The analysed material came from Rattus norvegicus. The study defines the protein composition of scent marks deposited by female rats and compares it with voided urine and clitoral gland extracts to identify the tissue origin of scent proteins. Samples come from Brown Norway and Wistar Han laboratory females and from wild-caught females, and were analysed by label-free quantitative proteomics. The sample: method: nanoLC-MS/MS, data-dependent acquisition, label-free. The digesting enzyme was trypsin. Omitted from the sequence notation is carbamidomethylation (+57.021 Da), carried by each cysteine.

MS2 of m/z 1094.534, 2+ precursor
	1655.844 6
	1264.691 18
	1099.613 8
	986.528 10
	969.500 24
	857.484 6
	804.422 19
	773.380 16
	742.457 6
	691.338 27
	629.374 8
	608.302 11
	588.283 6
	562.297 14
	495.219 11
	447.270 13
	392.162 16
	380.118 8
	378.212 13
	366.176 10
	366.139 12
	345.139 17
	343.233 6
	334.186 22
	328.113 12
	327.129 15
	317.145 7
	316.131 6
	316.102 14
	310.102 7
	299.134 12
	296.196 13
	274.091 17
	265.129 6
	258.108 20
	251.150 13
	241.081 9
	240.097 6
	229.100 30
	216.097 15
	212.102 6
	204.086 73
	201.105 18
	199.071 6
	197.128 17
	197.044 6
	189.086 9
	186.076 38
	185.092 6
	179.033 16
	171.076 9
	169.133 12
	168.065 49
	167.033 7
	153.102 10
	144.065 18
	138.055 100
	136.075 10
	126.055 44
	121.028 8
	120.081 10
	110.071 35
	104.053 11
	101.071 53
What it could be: {"TSQESPMYPVVPVHLDEIF": "90%"}
Mods: none; Share of listed intensity explained: 20%; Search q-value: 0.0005; Source protein: Pre-eosinophil-associated ribonuclease-2 (Rnase2, Q5WN11); Location: 137-155; Organism: Rattus norvegicus; Order not fixed by the main ion series: T1-S2, E4-S5, P6-Y8, P9-V11, P12-V13, H14-F19
What each peak is:
	1655.844 6 y14
	1264.691 18 y11
	1099.613 8 ?
	986.528 10 ?
	969.500 24 y8
	857.484 6 ?
	804.422 19 ?
	773.380 16 y6
	742.457 6 ?
	691.338 27 ?
	629.374 8 ?
	608.302 11 ?
	588.283 6 ?
	562.297 14 ?
	495.219 11 ?
	447.270 13 ?
	392.162 16 ?
	380.118 8 ?
	378.212 13 ?
	366.176 10 ?
	366.139 12 ?
	345.139 17 ?
	343.233 6 ?
	334.186 22 ?
	328.113 12 ?
	327.129 15 ?
	317.145 7 b3
	316.131 6 ?
	316.102 14 ?
	310.102 7 ?
	299.134 12 b3-H2O
	296.196 13 ?
	274.091 17 ?
	265.129 6 ?
	258.108 20 ?
	251.150 13 ?
	241.081 9 ?
	240.097 6 ?
	229.100 30 ?
	216.097 15 ?
	212.102 6 ?
	204.086 73 ?
	201.105 18 ?
	199.071 6 ?
	197.128 17 ?
	197.044 6 ?
	189.086 9 b2
	186.076 38 ?
	185.092 6 ?
	179.033 16 ?
	171.076 9 b2-H2O
	169.133 12 ?
	168.065 49 ?
	167.033 7 ?
	153.102 10 ?
	144.065 18 ?
	138.055 100 ?
	136.075 10 Y immonium
	126.055 44 ?
	121.028 8 ?
	120.081 10 F immonium
	110.071 35 H immonium
	104.053 11 M immonium
	101.071 53 Q immonium